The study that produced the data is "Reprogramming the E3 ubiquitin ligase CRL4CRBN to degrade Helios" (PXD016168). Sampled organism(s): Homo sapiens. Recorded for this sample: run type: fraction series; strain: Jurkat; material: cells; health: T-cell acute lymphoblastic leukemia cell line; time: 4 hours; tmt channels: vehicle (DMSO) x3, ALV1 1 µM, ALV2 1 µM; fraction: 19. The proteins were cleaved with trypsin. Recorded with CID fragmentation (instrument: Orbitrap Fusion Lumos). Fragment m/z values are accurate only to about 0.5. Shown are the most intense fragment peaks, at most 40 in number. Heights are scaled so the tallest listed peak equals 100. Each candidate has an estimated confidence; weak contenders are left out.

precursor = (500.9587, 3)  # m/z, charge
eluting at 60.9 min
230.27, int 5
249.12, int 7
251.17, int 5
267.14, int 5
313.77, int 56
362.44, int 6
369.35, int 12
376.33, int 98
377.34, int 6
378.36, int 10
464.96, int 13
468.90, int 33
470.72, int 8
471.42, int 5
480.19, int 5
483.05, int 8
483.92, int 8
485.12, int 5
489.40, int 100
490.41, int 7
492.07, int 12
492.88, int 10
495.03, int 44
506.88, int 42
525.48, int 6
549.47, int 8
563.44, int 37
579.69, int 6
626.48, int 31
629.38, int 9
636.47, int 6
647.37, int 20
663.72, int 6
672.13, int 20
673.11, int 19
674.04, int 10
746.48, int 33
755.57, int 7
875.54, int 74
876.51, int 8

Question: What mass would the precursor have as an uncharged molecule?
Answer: 1499.854 Da [(m/z − 1.00728) × 3].

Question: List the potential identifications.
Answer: (tmt)-LC(cam)GSVEHLK(tmt) (secure, 99%)

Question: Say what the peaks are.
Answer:
y3^2: 313.77
y4-18^2: 369.35
y1: 376.33
y1 isotope: 377.34
y4^2: 378.36
y2: 489.40
y2 isotope: 490.41
p-18^3: 495.03
b7^2: 506.88
b8^2: 563.44
y3: 626.48
b4-18: 629.38
b4: 647.37
b5: 746.48
y4: 755.57
b6: 875.54
b6 isotope: 876.51

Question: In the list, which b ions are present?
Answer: b4, b5, b6, b7 and b8.

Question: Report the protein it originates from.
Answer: Zinc finger CCHC domain-containing protein 9 (ZCCHC9, Q8N567), residues 215 to 223.